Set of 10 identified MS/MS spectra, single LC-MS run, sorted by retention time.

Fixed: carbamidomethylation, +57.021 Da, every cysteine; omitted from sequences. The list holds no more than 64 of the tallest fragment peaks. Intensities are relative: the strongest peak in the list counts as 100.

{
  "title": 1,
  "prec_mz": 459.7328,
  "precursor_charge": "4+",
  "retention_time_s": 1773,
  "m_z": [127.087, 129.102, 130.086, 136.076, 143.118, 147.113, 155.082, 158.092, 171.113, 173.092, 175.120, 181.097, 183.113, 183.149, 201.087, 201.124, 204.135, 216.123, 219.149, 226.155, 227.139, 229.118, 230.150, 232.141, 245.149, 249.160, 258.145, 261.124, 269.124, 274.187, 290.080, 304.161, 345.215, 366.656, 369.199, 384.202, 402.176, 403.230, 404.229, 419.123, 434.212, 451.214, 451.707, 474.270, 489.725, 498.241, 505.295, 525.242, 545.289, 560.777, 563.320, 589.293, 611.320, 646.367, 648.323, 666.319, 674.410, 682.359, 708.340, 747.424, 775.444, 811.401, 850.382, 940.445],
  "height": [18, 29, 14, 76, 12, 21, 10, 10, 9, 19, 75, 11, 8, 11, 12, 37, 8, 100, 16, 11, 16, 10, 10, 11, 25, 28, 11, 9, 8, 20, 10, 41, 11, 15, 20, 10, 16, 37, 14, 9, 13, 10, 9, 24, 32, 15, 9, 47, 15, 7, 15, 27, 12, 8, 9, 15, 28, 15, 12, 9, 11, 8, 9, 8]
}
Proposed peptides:
* FVHEAEHQAVVDAVER [firm, 99%]
Identified fragments:
175.120 → y1
304.161 → y2
403.230 → y3
474.270 → y4
589.293 → y5
384.202 → b3
850.382 → b7
489.725 → b8^2+
525.242 → b9^2+
158.092 → y1-NH3
708.340 → b13-H2O^2+
219.149 → a2

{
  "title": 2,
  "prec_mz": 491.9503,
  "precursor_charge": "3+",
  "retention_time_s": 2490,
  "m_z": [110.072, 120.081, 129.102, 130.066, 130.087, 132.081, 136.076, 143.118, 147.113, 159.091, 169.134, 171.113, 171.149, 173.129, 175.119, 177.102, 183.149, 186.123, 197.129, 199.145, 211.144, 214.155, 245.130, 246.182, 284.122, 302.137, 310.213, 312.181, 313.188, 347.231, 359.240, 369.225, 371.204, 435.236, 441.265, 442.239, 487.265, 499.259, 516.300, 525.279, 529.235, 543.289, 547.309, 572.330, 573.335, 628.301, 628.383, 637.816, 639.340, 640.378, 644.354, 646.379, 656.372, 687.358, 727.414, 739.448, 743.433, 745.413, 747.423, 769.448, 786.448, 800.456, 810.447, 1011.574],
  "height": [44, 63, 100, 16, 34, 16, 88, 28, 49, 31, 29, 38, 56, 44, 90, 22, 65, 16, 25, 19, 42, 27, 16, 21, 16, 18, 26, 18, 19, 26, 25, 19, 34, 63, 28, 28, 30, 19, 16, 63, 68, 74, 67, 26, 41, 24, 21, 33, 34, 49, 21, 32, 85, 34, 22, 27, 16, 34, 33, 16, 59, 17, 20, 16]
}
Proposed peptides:
* RVDATLATVAETVK [firm, 99%]
Identified fragments:
147.113 → y1
246.182 → y2
347.231 → y3
547.309 → y5
646.379 → y6
747.423 → y7
371.204 → b3
442.239 → b4
543.289 → b5
656.372 → b6
727.414 → b7
129.102 → y1-H2O
130.087 → y1-NH3
800.456 → y8-H2O
120.081 → b2-NH3^2+
177.102 → b3-H2O^2+
525.279 → b5-H2O
639.340 → b6-NH3
810.447 → b8-H2O
284.122 → internal-AET-H2O
302.137 → internal-AET

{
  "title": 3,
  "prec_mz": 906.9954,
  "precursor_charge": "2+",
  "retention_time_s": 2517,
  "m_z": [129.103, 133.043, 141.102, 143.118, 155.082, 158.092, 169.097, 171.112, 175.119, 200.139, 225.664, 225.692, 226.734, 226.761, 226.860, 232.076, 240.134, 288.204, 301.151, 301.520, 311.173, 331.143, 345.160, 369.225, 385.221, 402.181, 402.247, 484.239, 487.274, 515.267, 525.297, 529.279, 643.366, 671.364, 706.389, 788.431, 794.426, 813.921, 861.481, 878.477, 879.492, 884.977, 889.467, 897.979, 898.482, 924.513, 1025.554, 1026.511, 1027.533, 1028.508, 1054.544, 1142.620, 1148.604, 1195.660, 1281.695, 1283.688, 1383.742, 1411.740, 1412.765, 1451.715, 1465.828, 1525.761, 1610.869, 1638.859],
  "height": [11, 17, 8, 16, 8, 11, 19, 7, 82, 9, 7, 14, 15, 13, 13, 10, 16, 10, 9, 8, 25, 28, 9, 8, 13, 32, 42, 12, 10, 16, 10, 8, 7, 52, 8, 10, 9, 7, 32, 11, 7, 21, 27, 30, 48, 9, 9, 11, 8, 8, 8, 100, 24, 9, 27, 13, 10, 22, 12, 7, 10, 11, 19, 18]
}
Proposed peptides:
* GICAIRPGVTGLSENIR [firm, 99%]
Identified fragments:
175.119 → y1
288.204 → y2
402.247 → y3
788.431 → y7
889.467 → y8
1142.620 → y11
878.477 → y16^2+
171.112 → b2
331.143 → b3
402.181 → b4
515.267 → b5
671.364 → b6
924.513 → b9
1025.554 → b10
1195.660 → b12
1411.740 → b14
1525.761 → b15
1638.859 → b16
158.092 → y1-NH3
385.221 → y3-NH3
1027.533 → y10-H2O
1281.695 → y12-NH3
1465.828 → y14-NH3
143.118 → a2
643.366 → a6
1383.742 → a14
1610.869 → a16
897.979 → precursor-H2O^2+
898.482 → precursor-NH3^2+
155.082 → internal-PG
232.076 → internal-CA
345.160 → internal-ICA
133.043 → imm. C(cam)

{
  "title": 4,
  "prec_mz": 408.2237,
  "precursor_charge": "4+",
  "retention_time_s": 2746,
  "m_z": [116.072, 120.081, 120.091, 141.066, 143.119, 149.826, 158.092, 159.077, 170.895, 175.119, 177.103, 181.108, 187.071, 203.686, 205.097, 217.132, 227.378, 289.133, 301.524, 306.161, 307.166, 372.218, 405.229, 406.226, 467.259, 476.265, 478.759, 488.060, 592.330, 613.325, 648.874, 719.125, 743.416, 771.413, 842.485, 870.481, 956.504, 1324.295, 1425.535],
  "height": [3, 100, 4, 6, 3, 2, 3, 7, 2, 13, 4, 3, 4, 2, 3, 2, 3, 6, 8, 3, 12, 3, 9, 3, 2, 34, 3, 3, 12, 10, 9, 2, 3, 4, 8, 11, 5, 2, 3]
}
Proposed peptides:
* FGEIARPFVHAVMR [firm, 99%]
Identified fragments:
175.119 → y1
306.161 → y2
405.229 → y3
476.265 → y4
613.325 → y5
307.166 → y5^2+
956.504 → y8
478.759 → y8^2+
592.330 → y10^2+
648.874 → y11^2+
205.097 → b2
771.413 → b7
158.092 → y1-NH3
289.133 → y2-NH3
177.103 → a2
743.416 → a7
159.077 → internal-GE-CO
187.071 → internal-GE
120.081 → imm. F

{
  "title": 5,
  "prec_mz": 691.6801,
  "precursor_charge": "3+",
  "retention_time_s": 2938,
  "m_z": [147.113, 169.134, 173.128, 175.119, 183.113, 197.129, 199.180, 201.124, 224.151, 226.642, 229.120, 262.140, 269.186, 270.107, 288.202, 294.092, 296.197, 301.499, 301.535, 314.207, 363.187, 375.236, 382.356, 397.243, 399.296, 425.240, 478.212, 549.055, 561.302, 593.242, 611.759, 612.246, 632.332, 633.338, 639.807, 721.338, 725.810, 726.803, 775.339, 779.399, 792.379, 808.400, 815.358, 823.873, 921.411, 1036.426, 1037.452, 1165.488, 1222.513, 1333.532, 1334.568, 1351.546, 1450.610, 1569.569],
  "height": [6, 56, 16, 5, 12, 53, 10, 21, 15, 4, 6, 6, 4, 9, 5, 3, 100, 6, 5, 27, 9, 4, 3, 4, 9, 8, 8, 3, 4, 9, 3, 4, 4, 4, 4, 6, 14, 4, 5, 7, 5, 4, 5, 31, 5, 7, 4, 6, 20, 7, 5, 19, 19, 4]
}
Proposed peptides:
* LSLIPVVEGEDEAKDDTDK [firm, 99%]
Identified fragments:
147.113 → y1
262.140 → y2
363.187 → y3
478.212 → y4
593.242 → y5
721.338 → y6
792.379 → y7
921.411 → y8
1165.488 → y10
1222.513 → y11
611.759 → y11^2+
1351.546 → y12
1450.610 → y13
725.810 → y13^2+
775.339 → y14^2+
823.873 → y15^2+
201.124 → b2
314.207 → b3
1333.532 → y12-H2O
815.358 → y15-NH3^2+
183.113 → b2-H2O
296.197 → b3-H2O
173.128 → a2
169.134 → internal-PV-CO
197.129 → internal-PV
229.120 → internal-VE
425.240 → internal-PVVE

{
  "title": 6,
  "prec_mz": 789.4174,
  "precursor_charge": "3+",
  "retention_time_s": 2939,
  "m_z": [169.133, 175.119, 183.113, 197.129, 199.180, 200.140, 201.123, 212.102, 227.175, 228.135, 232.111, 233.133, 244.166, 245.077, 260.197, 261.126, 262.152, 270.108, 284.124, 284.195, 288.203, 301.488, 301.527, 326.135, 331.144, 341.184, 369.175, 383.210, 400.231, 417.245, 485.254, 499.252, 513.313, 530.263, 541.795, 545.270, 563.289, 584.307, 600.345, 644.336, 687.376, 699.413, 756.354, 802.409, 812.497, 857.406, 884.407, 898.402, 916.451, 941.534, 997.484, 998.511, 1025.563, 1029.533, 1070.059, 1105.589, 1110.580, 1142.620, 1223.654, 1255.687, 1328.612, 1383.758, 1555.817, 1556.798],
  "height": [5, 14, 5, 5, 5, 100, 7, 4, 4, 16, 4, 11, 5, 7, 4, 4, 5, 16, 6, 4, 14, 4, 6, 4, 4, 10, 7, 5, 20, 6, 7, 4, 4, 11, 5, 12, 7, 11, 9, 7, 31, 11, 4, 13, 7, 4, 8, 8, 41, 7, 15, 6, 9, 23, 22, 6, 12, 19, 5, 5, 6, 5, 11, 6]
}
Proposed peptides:
* GLPQDVSKGDQVLINDGNVELR [good, 90%]
Identified fragments:
175.119 → y1
288.203 → y2
417.245 → y3
687.376 → y6
802.409 → y7
916.451 → y8
1029.533 → y9
1142.620 → y10
997.484 → b10
499.252 → b10^2+
563.289 → b11^2+

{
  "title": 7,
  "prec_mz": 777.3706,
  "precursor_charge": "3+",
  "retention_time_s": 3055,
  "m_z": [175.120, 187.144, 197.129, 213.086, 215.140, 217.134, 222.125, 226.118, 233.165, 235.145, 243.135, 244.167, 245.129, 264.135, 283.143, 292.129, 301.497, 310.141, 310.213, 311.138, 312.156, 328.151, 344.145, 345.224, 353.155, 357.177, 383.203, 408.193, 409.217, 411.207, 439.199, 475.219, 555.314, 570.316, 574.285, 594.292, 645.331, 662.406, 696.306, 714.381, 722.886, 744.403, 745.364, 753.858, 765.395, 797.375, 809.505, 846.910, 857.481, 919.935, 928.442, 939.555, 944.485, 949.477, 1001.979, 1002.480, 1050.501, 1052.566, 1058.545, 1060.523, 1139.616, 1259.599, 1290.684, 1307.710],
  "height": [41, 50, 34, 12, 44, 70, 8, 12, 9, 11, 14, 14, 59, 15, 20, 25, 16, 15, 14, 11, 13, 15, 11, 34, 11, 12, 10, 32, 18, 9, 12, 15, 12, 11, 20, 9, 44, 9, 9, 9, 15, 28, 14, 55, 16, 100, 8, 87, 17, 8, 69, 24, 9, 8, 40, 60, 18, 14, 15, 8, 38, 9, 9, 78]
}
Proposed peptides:
* [Acetyl]-STPFYVSPQQAMADRAEYAR [good, 90%]
Identified fragments:
175.120 → y1
409.217 → y3
765.395 → y6
383.203 → y6^2+
753.858 → y13^2+
797.375 → y14^2+
846.910 → y15^2+
928.442 → y16^2+
1001.979 → y17^2+
1050.501 → y18^2+
328.151 → b3
475.219 → b4
919.935 → y16-NH3^2+
213.086 → b2-H2O
310.141 → b3-H2O
408.193 → internal-PFY
594.292 → internal-PFYVS
1002.480 → y17^2+ M+1
Likely also present: LTLDDLSQHPAPGQLVANDIGR (3+), giving b2 215.140, y3 345.224, y6 645.331, y7 744.403, y8 857.481, y11 1139.616, y13 1307.710

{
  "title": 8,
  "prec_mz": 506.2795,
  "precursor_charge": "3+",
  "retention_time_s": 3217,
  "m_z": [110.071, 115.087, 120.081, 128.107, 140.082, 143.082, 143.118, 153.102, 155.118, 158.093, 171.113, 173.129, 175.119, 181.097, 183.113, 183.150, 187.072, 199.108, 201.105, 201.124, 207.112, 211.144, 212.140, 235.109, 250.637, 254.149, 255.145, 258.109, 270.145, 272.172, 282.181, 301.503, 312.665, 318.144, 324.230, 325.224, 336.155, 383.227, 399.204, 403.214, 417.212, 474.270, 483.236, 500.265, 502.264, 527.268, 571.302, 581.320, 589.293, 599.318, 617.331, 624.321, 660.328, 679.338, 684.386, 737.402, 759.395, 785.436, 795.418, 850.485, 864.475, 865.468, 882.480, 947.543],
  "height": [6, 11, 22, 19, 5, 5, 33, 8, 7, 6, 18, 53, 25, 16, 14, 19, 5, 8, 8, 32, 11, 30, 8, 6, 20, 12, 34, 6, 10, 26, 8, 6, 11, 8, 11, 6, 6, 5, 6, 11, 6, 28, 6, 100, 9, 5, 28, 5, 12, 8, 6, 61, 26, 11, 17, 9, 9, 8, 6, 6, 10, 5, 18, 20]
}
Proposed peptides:
* VTVSFTPTLAPMPR [firm, 99%]
Identified fragments:
175.119 → y1
272.172 → y2
403.214 → y3
500.265 → y4
250.637 → y4^2+
571.302 → y5
684.386 → y6
785.436 → y7
882.480 → y8
201.124 → b2
158.093 → y1-NH3
255.145 → y2-NH3
483.236 → y4-NH3
864.475 → y8-H2O
865.468 → y8-NH3
183.113 → b2-H2O
282.181 → b3-H2O
617.331 → b6-H2O
173.129 → a2
181.097 → internal-TP-H2O
199.108 → internal-TP
207.112 → internal-SF-CO
235.109 → internal-SF
318.144 → internal-SFT-H2O
336.155 → internal-SFT
383.227 → internal-PTLA
120.081 → imm. F
Likely also present: GLTVSLPLLPGHGTR (3+), giving b2 171.113, y5 527.268, y6 624.321, y7 737.402, y8 850.485, y9 947.543

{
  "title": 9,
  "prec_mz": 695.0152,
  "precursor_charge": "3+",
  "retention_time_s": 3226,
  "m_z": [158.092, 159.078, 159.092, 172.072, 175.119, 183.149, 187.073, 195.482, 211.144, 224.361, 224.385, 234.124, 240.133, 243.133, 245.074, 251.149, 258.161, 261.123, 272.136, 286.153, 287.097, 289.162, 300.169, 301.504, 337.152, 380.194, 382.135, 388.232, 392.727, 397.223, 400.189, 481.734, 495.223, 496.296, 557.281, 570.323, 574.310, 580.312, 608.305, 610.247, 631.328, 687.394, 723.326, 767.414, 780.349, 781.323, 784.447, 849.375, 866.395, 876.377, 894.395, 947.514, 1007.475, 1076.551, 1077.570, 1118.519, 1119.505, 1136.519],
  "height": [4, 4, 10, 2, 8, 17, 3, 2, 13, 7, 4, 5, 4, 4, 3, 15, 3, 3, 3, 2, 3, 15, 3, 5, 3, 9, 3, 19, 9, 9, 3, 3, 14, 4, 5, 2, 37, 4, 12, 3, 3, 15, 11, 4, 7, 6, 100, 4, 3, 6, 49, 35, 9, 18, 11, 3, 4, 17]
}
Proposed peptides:
* LHEDIDGNIEYPLWVGGR [firm, 99%]
Identified fragments:
175.119 → y1
289.162 → y3
388.232 → y4
574.310 → y5
687.394 → y6
784.447 → y7
392.727 → y7^2+
947.514 → y8
1076.551 → y9
251.149 → b2
380.194 → b3
495.223 → b4
608.305 → b5
723.326 → b6
780.349 → b7
894.395 → b8
1007.475 → b9
1136.519 → b10
158.092 → y1-NH3
272.136 → y3-NH3
557.281 → y5-NH3
767.414 → y7-NH3
876.377 → b8-H2O
1118.519 → b10-H2O
1119.505 → b10-NH3
580.312 → a5
866.395 → a8
172.072 → internal-GN
183.149 → internal-PL-CO
211.144 → internal-PL
243.133 → internal-IE
258.161 → internal-WV-CO
261.123 → internal-YP
286.153 → internal-WV
287.097 → internal-DGN
300.169 → internal-LW
382.135 → internal-HED
397.223 → internal-PLW
159.092 → imm. W

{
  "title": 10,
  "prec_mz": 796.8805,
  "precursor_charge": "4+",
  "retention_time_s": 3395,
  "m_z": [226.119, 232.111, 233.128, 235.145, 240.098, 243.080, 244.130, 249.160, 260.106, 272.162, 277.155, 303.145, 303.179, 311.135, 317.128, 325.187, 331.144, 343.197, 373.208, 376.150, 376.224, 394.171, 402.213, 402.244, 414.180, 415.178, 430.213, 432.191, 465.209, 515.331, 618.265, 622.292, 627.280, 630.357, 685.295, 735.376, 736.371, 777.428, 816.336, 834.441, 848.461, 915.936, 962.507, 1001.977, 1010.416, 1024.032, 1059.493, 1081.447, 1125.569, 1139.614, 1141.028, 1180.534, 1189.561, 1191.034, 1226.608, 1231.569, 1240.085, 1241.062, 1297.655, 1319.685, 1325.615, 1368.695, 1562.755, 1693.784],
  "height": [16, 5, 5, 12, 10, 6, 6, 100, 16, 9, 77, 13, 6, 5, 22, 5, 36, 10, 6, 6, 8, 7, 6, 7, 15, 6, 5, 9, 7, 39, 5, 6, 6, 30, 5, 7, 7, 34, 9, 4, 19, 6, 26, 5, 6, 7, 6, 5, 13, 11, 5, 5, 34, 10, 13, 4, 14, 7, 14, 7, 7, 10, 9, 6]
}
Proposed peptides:
* IYVCGITPYDATHMGHAATYNAFDLVQR [firm, 99%]
Identified fragments:
303.179 → y2
402.244 → y3
515.331 → y4
630.357 → y5
777.428 → y6
848.461 → y7
962.507 → y8
1125.569 → y9
1226.608 → y10
1297.655 → y11
1368.695 → y12
1562.755 → y14
915.936 → y16^2+
1001.977 → y18^2+
1059.493 → y19^2+
1141.028 → y20^2+
1189.561 → y21^2+
1240.085 → y22^2+
277.155 → b2
376.224 → b3
1180.534 → y21-H2O^2+
1231.569 → y22-NH3^2+
249.160 → a2
226.119 → internal-AAT-H2O
232.111 → internal-VC-CO
244.130 → internal-AAT
260.106 → internal-VC
272.162 → internal-GIT
317.128 → internal-VCG
331.144 → internal-CGI
376.150 → internal-PYD
430.213 → internal-VCGI
432.191 → internal-CGIT
685.295 → internal-PYDATH

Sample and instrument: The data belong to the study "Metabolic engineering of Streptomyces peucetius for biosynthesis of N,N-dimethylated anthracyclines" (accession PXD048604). Sample origin: Streptomyces peucetius subsp. caesius. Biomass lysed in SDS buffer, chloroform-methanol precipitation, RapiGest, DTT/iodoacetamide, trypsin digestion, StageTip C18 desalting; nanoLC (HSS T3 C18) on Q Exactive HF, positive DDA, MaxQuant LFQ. The proteins underwent trypsin digestion. Spectra were acquired by HCD fragmentation; the instrument was Q Exactive HF.